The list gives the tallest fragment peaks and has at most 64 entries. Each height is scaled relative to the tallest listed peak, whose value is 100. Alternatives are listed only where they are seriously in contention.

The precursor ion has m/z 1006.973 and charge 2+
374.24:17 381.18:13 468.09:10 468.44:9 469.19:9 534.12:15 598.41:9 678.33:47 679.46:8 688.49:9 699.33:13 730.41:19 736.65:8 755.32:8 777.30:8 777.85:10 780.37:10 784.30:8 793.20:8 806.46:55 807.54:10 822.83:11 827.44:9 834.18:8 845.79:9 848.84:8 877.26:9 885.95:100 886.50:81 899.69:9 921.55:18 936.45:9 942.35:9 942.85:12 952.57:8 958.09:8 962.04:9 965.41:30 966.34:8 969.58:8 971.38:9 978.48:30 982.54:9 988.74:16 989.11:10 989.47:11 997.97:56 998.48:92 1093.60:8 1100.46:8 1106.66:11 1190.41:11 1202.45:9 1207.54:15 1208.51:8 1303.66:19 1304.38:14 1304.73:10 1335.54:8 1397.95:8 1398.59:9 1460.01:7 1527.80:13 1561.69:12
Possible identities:
1. ELPFEC(cam)MQGDKPISFSK	99%
Mods: carbamidomethylation on C6; Chemical formula: C89H137N21O28S2; From protein: Inositol 2-dehydrogenase (AB1Y20_012288, A0AB34K2N9); Position in protein: 426-442; Measured neutral mass: 2011.931 Da; Order not shown by the fragments: P3-E5, C6-M7, P12-I13, F15-K17
Peak annotations: y15++ = 885.95; precursor-H2O++ = 997.97; y7+ = 806.46; y6+ = 678.33; y9+ = 978.48; y8+ = 921.55; b10+ = 1207.54; y3+ = 381.18; y12++ = 699.33; b10-NH3+ = 1190.41; y10+ = 1106.66; y7+ iso1 = 807.54; y4+ = 468.09; y16++ = 942.35; y6+ iso1 = 679.46; b10+ iso1 = 1208.51; b11+ = 1335.54

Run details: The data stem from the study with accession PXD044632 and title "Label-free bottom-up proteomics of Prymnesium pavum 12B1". The specimen is from Prymnesium parvum. The sample: strain: 12B1; material: lyophilized cell pellet; extract: tryptic peptides (urea/SDS lysate). Cleavage enzyme: trypsin. Fragmentation was carried out by CID, with Orbitrap Fusion as the instrument. The fragment scans are low resolution (about ±0.5 m/z).